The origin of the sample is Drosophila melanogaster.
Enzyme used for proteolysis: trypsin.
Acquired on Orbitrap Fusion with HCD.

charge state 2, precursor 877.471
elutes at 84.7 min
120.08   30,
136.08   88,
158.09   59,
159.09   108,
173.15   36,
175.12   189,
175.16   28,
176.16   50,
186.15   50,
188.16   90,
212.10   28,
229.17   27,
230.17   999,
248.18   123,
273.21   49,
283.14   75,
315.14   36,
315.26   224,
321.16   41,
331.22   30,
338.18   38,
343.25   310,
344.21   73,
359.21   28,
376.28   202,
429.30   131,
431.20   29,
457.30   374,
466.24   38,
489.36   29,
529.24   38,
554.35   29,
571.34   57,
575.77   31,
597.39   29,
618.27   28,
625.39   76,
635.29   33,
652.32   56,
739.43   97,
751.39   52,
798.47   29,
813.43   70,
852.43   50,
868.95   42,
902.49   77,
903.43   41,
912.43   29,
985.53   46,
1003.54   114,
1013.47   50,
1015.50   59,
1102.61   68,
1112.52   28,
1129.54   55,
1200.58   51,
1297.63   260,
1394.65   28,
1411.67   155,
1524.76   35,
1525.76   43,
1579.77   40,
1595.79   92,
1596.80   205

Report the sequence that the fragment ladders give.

The precursor m/z of 877.471 at charge 2+ translates to a neutral mass of 1752.927 Da.

y ladder as read from the C-terminus, with water plus a proton (19.018) as the base:
y1 175.12: +156.10 = R
y2 338.18: +163.06 = Y
y3 466.24: +128.06 = Q
y4 652.32: +186.08 = W
y5 751.39: +99.07 = V
y6 852.43: +101.04 = T
y7 1015.50: +163.07 = Y
y8 1129.54: +114.04 = N
y9 1200.58: +71.04 = A
y10 1297.63: +97.05 = P
y11 1411.67: +114.04 = N
Last y ion to whole peptide (MH+): 342.26 = L/I with the terminal +229.16

b ladder, starting at 1.007 for a proton, read from the N-terminus:
b1 343.25: +342.24 = L/I with the terminal +229.16
b2 457.30: +114.05 = N
b3 554.35: +97.05 = P
b4 625.39: +71.04 = A
b5 739.43: +114.04 = N
b6 902.49: +163.06 = Y
b7 1003.54: +101.05 = T
b8 1102.61: +99.07 = V

Matched to [TMT6plex]-LNPANYTVWQYR, 1752.915 Da calc. The ladders do not distinguish L from I.

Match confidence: 0.90
Peak labels: {"136.08": "imm. Y", "158.09": "y1-NH3", "159.09": "imm. W", "175.12": "y1", "212.10": "internal NP", "230.17": "intact tag", "283.14": "internal NPA", "315.14": "internal WQ", "315.26": "a1", "321.16": "y2-NH3", "338.18": "y2", "343.25": "b1", "429.30": "a2", "457.30": "b2", "466.24": "y3", "554.35": "b3", "597.39": "a4", "625.39": "b4", "635.29": "y4-NH3", "652.32": "y4", "739.43": "b5", "751.39": "y5", "852.43": "y6", "868.95": "p-NH3^2", "902.49": "b6", "985.53": "b7-H2O", "1003.54": "b7", "1015.50": "y7", "1102.61": "b8", "1112.52": "y8-NH3", "1129.54": "y8", "1200.58": "y9", "1297.63": "y10", "1394.65": "y11-NH3", "1411.67": "y11"}